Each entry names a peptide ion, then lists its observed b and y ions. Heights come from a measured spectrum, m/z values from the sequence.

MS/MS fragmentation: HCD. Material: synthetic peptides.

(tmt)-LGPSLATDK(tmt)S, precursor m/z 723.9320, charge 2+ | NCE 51
- 343.2543 = 100 b1
- 400.2757 = 71 b2
- 463.3078 = 76 y2
- 497.3285 = 7 b3
- 578.3347 = 11 y3
- 584.3605 = 45 b4
- 679.3824 = 10 y4
- 697.4446 = 13 b5
- 750.4195 = 10 y5
- 768.4817 = 5 b6
- 863.5035 = 3 y6
- 950.5356 = 1 y7
- 984.5563 = 4 b8

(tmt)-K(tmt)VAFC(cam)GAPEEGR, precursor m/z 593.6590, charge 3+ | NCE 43
- 175.1190 = 50 y1
- 232.1404 = 100 y2
- 294.1428 = 9 y5++
- 294.2177 = 66 b1++
- 343.7519 = 58 b2++
- 361.1830 = 49 y3
- 379.2704 = 83 b3++
- 438.1874 = 2 y8++
- 452.8047 = 31 b4++
- 490.2256 = 11 y4
- 532.8200 = 48 b5++
- 561.3307 = 91 b6++
- 587.2784 = 52 y5
- 587.4281 = 23 b1
- 596.8493 = 41 b7++
- 658.3155 = 9 y6
- 686.4965 = 10 b2
- 709.8970 = 6 b9++
- 715.3369 = 31 y7
- 757.5336 = 9 b3
- 802.9290 = 3 b11++
- 875.3676 = 21 y8
- 904.6021 = 5 b4
- 1022.4360 = 15 y9
- 1064.6327 = 2 b5
- 1093.4731 = 17 y10
- 1121.6542 = 6 b6
- 1192.5415 = 12 y11

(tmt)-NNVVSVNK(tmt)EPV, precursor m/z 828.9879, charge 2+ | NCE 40
- 118.0863 = 2 y1
- 215.1390 = 18 y2
- 344.2131 = 55 b1
- 458.2561 = 100 b2
- 557.3245 = 83 b3
- 656.3929 = 55 b4
- 657.4007 = 32 b8++
- 701.4395 = 13 y4
- 721.9220 = 32 b9++
- 743.4249 = 40 b5
- 770.4484 = 5 b10++
- 815.4824 = 20 y5
- 842.4933 = 15 b6
- 914.5508 = 6 y6
- 956.5363 = 14 b7
- 1001.5829 = 17 y7
- 1100.6512 = 10 y8
- 1199.7197 = 1 y9
- 1313.7942 = 3 b8

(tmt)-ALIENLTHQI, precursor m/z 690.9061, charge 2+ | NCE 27
- 260.1605 = 10 y2
- 301.2073 = 2 b1
- 397.2194 = 23 y3
- 414.2914 = 2 b2
- 498.2671 = 5 y4
- 527.3754 = 2 b3
- 561.3295 = 34 b8++
- 611.3511 = 13 y5
- 625.3588 = 100 b9++
- 656.4180 = 4 b4
- 770.4610 = 7 b5
- 883.5450 = 12 b6
- 984.5927 = 30 b7
- 1121.6516 = 8 b8

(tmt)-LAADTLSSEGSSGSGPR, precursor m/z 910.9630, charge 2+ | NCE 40
- 175.1190 = 16 y1
- 272.1717 = 15 y2
- 329.1932 = 16 y3
- 343.2543 = 100 b1
- 414.2914 = 64 b2
- 416.2252 = 10 y4
- 473.2467 = 15 y5
- 485.3285 = 23 b3
- 560.2787 = 10 y6
- 600.3555 = 88 b4
- 647.3107 = 5 y7
- 701.4031 = 38 b5
- 704.3322 = 45 y8
- 814.4872 = 18 b6
- 833.3748 = 6 y9
- 901.5192 = 11 b7
- 920.4068 = 11 y10
- 988.5513 = 4 b8
- 1007.4388 = 19 y11
- 1117.5939 = 4 b9
- 1120.5229 = 11 y12
- 1174.6154 = 3 b10
- 1221.5706 = 40 y13
- 1336.5975 = 7 y14
- 1407.6346 = 7 y15
- 1478.6718 = 11 y16
- 1646.8071 = 3 b16

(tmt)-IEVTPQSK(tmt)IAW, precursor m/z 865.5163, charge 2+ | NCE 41
- 276.1343 = 1 y2
- 343.2543 = 39 b1
- 472.2969 = 100 b2
- 571.3653 = 43 b3
- 671.4108 = 28 b8++
- 672.4130 = 45 b4
- 727.9528 = 7 b9++
- 746.4763 = 7 y4
- 763.4713 = 3 b10++
- 769.4657 = 2 b5
- 833.5082 = 11 y5
- 897.5243 = 9 b6
- 961.5668 = 3 y6
- 984.5563 = 8 b7
- 1058.6196 = 30 y7
- 1159.6672 = 7 y8
- 1258.7357 = 2 y9
- 1387.7783 = 4 y10

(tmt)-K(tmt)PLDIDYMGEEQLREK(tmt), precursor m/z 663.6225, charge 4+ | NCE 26
- 294.2177 = 33 b1++
- 376.2757 = 25 y1
- 451.7847 = 25 y5++
- 456.7996 = 100 b4++
- 505.3183 = 8 y2
- 513.3416 = 8 b5++
- 516.3060 = 42 y6++
- 570.8551 = 58 b6++
- 587.4281 = 8 b1
- 609.3380 = 17 y8++
- 652.3867 = 33 b7++
- 674.8583 = 17 y9++
- 689.0206 = 17 y15+++
- 756.3899 = 33 y10++
- 759.4047 = 8 b15+++
- 810.9390 = 25 b10++
- 813.9034 = 17 y11++
- 870.4454 = 83 y12++
- 875.4603 = 17 b11++
- 927.9589 = 8 y13++
- 1033.0273 = 42 y15++

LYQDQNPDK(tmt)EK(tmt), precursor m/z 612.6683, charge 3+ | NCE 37
- 277.1547 = 8 b2
- 376.2757 = 8 y1
- 405.2133 = 2 b3
- 431.7917 = 33 y3++
- 489.3052 = 7 y4++
- 505.3183 = 7 y2
- 520.2402 = 2 b4
- 537.8316 = 100 y5++
- 594.8531 = 30 y6++
- 658.8824 = 21 y7++
- 716.3958 = 34 y8++
- 780.4251 = 24 y9++
- 861.9568 = 6 y10++
- 977.6031 = 1 y4
- 1074.6559 = 5 y5
- 1188.6989 = 1 y6

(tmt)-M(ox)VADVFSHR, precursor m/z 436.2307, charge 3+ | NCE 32
- 156.5926 = 2 y2++
- 175.1190 = 22 y1
- 200.1086 = 5 y3++
- 273.6428 = 10 y4++
- 312.1779 = 11 y2
- 323.1770 = 3 y5++
- 377.2056 = 30 b1
- 399.2099 = 67 y3
- 476.2740 = 52 b2
- 546.2783 = 100 y4
- 645.3467 = 24 y5
- 662.3381 = 82 b4
- 760.3737 = 32 y6
- 761.4065 = 28 b5
- 831.4108 = 4 y7
- 908.4749 = 1 b6